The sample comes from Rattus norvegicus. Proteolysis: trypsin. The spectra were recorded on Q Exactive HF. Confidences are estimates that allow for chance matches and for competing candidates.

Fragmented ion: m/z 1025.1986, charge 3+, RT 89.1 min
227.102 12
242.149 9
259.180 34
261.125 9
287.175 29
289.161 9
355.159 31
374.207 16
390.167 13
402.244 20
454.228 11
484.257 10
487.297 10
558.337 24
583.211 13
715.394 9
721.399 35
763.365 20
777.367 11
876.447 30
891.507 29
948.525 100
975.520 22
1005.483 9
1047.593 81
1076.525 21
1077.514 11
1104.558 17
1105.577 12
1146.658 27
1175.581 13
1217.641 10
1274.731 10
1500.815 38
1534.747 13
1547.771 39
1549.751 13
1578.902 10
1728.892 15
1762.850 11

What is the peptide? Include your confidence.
{"LM(+15.99)EPIYLVEIQC(+125.05)PEQVVGGIYGVLNR": "99%"}

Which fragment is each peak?
289.161  y(2)
402.244  y(3)
558.337  y(5)
721.399  y(6)
891.507  y(8)
948.525  y(9)
1047.593  y(10)
1146.658  y(11)
1274.731  y(12)
1500.815  y(14)
1728.892  y(15)
261.125  b(2)
390.167  b(3)
763.365  b(6)
876.447  b(7)
975.520  b(8)
1104.558  b(9)
1217.641  b(10)
227.102  internal EP
242.149  internal IQ
355.159  internal PEQ
374.207  internal PIY
454.228  internal PEQV

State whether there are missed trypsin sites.
No site was missed.

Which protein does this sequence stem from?
Elongation factor 2 (Eef2, P05197), residues 740 to 765; it is shared, with other genes numbering 1.

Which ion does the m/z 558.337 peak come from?
At m/z 558.337 the ion is y(5), which denotes the last 5 residues (GVLNR), charge 1+.